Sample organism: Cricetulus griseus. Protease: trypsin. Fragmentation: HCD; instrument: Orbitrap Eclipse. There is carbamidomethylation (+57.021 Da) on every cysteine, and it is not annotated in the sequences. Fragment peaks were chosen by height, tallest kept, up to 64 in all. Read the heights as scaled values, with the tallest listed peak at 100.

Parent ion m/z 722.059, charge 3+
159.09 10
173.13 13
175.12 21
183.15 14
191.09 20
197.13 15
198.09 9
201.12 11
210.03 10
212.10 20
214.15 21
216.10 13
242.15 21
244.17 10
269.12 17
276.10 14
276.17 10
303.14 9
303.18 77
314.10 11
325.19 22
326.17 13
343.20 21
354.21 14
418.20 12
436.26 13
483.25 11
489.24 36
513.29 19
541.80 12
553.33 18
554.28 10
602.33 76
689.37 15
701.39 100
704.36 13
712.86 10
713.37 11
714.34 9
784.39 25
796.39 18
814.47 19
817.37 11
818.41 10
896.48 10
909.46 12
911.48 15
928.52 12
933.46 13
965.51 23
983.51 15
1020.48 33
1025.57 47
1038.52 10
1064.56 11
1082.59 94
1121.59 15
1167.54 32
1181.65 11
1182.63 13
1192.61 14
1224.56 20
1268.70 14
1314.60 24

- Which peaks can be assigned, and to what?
  - 175.12: y1
- 303.18: y2
- 418.20: y3
- 489.24: y4
- 602.33: y5
- 701.39: y6
- 814.47: y7
- 928.52: y8
- 1025.57: y9
- 513.29: y9++
- 541.80: y10++
- 1181.65: y11
- 1268.70: y12
- 911.48: y17++
- 242.15: b2
- 343.20: b3
- 553.33: b5
- 896.48: b8
- 983.51: b9
- 1082.59: b10
- 325.19: b3-H2O
- 326.17: b3-NH3
- 965.51: b9-H2O
- 1064.56: b10-H2O
- 1121.59: b11-H2O
- 214.15: a2
- 173.13: int LS-CO
- 198.09: int SQ-H2O
- 201.12: int LS
- 212.10: int PN
- 216.10: int SQ
- 269.12: int GPN

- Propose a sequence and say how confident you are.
  QITPLSQQSVGPNIVIADQR
Reliability: 0.99

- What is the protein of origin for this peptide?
  MLV-related proviral Env polyprotein-like (LOC118238982, A0A9J7GZP1), residues 273 to 292 (not unique: other genes encoding it, 12).